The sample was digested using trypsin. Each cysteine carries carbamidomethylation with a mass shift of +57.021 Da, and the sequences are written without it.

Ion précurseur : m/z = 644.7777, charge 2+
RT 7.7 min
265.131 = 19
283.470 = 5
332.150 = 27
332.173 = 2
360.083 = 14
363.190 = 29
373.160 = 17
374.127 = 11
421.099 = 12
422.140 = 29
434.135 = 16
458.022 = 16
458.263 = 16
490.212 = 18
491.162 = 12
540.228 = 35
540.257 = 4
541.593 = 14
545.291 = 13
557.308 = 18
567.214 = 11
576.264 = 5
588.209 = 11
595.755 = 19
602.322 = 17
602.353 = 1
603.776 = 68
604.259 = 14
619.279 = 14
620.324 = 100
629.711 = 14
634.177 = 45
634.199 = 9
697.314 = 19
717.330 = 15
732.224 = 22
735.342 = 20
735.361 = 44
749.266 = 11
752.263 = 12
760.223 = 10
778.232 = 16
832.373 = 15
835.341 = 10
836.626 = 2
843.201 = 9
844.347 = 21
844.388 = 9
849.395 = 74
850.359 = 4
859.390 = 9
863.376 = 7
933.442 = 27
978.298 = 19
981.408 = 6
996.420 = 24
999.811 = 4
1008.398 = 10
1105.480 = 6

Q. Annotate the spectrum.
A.
- y3 +SEK, 363.190
- y6 +GSL, 620.324
- y7 +D, 735.361
- y8 +N, 849.395
- y9 +M(ox), 996.420
- y4-H2O, 458.263
- y5-H2O, 545.291
- y6-H2O, 602.322
- y7-H2O, 717.330
- y8-NH3, 832.373
- y9-NH3^2+, 490.212
- b3-H2O, 422.140
- int(M(ox)NDG), 434.135

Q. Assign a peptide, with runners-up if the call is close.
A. EYM(ox)NDGSLSEK
Est. probability: 0.99

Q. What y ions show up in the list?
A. y3, y6, y7, y8 and y9.